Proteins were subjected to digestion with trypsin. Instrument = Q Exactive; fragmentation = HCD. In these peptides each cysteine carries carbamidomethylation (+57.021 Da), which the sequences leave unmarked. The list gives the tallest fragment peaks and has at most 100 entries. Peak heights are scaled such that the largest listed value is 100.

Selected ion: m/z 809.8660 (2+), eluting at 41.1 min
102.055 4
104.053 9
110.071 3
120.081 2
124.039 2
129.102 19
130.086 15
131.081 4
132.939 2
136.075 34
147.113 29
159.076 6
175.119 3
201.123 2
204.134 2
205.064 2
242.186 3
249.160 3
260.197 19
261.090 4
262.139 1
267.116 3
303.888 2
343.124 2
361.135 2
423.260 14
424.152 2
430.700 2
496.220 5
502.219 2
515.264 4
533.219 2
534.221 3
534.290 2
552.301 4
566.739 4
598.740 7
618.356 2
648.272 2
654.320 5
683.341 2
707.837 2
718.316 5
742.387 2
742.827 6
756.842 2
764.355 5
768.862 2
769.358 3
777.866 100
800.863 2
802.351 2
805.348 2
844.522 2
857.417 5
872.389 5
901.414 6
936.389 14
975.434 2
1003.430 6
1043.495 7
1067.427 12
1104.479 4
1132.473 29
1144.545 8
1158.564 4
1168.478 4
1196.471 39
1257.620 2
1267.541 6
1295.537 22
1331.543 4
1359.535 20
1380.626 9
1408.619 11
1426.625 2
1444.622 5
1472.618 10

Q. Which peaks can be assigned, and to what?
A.
  102.055 imm. E
  104.053 imm. M
  129.102 y1-H2O
  130.086 y1-NH3
  136.075 imm. Y
  147.113 y1
  205.064 b2
  242.186 y2-H2O
  260.197 y2
  261.090 int ME
  423.260 y3
  424.152 int MEY
  534.221 b9++
  534.290 y4-H2O
  552.301 y4
  598.740 b10++
  654.320 b6-CH4SO
  683.341 y5
  707.837 y11++
  718.316 b6
  777.866 precursor-CH4SO++
  800.863 precursor-H2O++
  805.348 b7
  872.389 b8-CH4SO
  901.414 y7
  936.389 b8
  1003.430 b9-CH4SO
  1067.427 b9
  1132.473 b10-CH4SO
  1168.478 a10
  1196.471 b10
  1295.537 b11-CH4SO
  1331.543 a11
  1359.535 b11
  1408.619 b12-CH4SO
  1444.622 a12
  1472.618 b12

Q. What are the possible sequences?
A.
1. GM(+15.99)LREDSMMEYLK, probability 99%

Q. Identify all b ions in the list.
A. b2, b6, b7, b8, b9, b10, b11 and b12.